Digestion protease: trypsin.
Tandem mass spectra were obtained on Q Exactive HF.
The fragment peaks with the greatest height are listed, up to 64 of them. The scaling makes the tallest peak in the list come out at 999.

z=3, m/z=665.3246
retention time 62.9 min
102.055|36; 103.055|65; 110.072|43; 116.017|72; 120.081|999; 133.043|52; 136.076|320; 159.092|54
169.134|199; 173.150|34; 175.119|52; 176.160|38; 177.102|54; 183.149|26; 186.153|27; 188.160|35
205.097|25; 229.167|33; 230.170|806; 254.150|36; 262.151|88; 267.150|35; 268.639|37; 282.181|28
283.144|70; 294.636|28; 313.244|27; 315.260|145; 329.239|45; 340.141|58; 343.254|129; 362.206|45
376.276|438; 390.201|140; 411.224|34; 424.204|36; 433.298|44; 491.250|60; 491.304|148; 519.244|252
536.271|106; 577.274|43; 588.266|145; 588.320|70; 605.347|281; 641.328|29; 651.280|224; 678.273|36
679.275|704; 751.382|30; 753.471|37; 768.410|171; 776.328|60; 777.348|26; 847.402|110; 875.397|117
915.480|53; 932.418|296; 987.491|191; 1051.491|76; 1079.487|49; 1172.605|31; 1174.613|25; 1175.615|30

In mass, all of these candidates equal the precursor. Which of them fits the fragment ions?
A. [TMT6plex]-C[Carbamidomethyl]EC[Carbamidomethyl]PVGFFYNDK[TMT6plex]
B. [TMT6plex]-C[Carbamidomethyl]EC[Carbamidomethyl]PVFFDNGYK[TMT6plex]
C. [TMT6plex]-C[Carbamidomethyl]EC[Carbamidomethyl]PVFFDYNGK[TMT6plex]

Best fit: A
Compare the matched b and y ions: 12 for A, 6 for B and 7 for C.

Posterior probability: 99%
Peak identities: 120.081 [imm F] | 230.170 [cleaved tag] | 679.275 [b3+] | 376.276 [y1+] | 136.076 [imm Y] | 932.418 [b6+] | 605.347 [y3+] | 519.244 [b2+] | 651.280 [a3+] | 768.410 [y4+] | 491.304 [y2+] | 390.201 [b1+] | 875.397 [b5+] | 847.402 [a5+] | 1051.491 [a7+] | 588.320 [y3-NH3+] | 491.250 [a2+] | 776.328 [b4+] | 177.102 [int GF-CO] | 915.480 [y5+] | 133.043 [imm C(cam)] | 1079.487 [b7+] | 362.206 [a1+] | 254.150 [int PVG] | 102.055 [imm E] | 751.382 [y4-NH3+] | 205.097 [int GF]